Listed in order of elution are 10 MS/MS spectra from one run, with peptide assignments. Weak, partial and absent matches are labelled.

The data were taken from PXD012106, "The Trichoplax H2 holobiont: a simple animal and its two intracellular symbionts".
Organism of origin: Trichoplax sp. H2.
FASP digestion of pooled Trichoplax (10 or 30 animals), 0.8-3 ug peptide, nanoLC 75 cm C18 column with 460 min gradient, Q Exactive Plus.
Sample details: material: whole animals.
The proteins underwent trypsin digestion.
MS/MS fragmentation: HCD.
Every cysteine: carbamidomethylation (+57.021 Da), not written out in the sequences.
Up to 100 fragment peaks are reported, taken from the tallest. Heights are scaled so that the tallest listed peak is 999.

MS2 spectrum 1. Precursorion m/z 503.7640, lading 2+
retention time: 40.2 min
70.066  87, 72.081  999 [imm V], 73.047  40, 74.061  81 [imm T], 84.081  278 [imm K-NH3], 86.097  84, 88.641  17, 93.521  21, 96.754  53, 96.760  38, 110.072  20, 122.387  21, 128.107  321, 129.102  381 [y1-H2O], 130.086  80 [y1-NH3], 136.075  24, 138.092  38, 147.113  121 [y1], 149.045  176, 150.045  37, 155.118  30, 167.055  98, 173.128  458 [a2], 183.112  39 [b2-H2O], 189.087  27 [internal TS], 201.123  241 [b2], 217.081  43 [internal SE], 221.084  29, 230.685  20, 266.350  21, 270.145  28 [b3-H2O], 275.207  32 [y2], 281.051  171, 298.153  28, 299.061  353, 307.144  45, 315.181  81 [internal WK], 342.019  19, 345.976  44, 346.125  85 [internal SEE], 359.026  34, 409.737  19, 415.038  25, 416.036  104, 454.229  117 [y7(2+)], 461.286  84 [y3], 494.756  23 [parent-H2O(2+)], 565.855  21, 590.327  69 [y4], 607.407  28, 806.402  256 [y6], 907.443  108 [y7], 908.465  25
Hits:
1. VTSEEWKK | firm
Elemental formula: C45H71N11O15 | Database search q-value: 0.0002

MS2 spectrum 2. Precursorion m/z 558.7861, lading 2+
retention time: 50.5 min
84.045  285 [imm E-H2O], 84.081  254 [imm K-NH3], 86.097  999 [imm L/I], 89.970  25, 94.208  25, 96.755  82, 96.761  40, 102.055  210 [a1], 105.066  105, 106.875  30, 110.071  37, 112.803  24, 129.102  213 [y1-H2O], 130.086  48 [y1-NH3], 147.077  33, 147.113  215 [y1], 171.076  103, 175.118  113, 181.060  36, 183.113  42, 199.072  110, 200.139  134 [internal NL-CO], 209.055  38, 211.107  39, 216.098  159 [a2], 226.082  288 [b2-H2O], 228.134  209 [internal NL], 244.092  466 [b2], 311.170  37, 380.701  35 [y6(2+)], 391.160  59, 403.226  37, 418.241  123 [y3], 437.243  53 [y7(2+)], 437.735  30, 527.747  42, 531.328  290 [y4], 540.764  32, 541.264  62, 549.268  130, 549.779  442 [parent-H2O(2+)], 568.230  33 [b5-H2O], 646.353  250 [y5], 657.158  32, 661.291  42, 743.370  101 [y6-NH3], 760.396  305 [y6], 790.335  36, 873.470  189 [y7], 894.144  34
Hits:
1. ENLNDIRDK | good
Elemental formula: C45H77N15O18 | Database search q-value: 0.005

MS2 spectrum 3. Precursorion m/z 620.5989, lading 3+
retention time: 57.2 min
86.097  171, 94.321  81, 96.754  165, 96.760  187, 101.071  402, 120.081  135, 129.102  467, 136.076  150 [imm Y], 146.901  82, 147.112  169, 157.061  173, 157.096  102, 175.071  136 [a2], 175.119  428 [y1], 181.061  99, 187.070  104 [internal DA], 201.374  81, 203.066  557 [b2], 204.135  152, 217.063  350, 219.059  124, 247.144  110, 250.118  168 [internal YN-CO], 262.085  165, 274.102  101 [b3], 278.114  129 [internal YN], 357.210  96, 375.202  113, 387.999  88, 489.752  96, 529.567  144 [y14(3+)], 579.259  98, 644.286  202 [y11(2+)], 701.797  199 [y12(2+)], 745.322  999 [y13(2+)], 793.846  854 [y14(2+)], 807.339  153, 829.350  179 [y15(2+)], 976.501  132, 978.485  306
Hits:
1. SDAPSDSGMSETSYNRR | good
Elemental formula: C72H114N24O32S | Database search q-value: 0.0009

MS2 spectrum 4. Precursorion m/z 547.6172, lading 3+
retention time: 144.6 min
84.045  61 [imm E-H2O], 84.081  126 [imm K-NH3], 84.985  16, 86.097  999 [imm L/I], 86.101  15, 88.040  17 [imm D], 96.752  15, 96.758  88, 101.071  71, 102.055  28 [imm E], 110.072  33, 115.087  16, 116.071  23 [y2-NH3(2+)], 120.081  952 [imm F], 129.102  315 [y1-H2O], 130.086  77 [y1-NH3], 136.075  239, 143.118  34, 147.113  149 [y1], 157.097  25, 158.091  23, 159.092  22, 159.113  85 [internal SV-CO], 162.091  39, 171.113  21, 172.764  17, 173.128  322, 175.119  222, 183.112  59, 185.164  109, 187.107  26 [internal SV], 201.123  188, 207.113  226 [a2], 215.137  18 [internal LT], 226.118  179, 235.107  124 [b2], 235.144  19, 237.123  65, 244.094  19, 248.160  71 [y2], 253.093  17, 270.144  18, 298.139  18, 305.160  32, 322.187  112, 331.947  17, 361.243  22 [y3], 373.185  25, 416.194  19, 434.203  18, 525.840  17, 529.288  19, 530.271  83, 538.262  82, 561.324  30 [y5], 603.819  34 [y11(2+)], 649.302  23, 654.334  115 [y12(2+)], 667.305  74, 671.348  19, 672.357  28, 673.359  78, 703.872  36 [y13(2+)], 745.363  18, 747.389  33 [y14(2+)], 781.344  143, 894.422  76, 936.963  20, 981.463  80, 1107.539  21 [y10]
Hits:
1. FSVTVDTSKDAELTK | firm
Elemental formula: C71H117N17O27 | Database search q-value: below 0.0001
Likely co-fragmented peptide: ISLNESEFR [z=2] - y1 175.119, b2 201.123, y2 322.187, y4 538.262, y5 667.305, y6 781.344, y8 981.463

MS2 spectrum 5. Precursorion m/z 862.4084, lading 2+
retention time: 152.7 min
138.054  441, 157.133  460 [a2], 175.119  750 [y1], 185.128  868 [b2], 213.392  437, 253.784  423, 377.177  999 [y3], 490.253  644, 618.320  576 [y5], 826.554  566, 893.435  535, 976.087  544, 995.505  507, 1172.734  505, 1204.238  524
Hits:
1. ALQCQETFQQLSDR | good
Elemental formula: C71H114N22O26S | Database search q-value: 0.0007

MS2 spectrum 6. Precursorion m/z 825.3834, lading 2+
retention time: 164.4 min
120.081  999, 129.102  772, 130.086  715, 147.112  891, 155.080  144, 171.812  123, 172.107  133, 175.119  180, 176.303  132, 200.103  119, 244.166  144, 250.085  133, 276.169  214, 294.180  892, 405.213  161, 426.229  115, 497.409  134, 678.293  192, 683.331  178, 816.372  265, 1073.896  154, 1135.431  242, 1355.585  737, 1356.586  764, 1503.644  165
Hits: unassigned

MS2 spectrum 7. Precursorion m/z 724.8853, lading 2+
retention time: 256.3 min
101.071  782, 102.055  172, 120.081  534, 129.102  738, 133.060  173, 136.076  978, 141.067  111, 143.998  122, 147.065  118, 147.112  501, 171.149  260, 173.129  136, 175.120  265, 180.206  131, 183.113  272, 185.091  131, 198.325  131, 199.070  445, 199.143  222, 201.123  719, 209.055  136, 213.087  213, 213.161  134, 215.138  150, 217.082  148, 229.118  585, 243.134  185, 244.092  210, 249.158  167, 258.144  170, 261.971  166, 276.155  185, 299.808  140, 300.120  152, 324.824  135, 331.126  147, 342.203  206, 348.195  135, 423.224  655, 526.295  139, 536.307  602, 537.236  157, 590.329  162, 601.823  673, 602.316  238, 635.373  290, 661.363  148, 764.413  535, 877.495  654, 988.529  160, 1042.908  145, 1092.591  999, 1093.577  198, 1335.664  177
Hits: unknown

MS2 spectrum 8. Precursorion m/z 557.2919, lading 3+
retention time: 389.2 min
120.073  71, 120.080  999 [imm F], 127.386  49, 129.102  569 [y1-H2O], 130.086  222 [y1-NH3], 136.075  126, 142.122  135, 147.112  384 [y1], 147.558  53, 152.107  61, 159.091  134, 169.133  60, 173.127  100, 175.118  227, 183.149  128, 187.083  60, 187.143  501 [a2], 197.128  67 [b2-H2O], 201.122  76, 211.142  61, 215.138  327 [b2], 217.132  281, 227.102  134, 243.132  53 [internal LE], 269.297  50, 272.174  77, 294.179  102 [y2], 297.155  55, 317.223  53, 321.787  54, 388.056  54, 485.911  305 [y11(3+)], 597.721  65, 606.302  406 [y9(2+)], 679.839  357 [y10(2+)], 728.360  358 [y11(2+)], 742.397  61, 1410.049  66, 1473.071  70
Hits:
1. LTPFFDRLEEQFK | good
Elemental formula: C79H116N18O22 | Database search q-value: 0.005

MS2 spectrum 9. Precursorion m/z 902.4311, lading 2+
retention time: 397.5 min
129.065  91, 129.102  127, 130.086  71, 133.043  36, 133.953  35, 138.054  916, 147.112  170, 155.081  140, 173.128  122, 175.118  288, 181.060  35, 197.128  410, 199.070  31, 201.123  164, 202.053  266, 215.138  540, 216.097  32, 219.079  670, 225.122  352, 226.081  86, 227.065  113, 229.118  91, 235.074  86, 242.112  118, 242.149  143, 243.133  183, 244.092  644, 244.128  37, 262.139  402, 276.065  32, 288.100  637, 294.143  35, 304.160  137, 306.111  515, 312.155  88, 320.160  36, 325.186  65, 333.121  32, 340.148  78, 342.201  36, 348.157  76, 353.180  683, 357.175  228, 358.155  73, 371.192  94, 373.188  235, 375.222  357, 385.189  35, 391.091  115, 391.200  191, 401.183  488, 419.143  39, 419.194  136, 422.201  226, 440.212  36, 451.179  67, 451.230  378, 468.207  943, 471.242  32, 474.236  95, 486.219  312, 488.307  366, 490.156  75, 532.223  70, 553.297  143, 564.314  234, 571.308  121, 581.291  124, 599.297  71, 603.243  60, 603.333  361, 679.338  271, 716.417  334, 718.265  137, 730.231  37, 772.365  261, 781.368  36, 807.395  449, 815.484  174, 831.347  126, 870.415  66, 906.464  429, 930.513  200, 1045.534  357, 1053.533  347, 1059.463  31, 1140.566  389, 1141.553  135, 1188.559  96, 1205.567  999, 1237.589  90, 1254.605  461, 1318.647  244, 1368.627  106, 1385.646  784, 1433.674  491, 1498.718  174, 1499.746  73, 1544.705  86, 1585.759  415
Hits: no confident match

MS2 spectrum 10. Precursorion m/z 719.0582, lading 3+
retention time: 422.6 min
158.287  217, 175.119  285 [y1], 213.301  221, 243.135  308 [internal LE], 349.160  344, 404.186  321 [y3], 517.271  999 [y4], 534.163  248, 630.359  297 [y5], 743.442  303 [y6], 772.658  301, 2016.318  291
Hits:
1. AVTTVNGVAEDILELLLNDR | good
Elemental formula: C93H159N25O33 | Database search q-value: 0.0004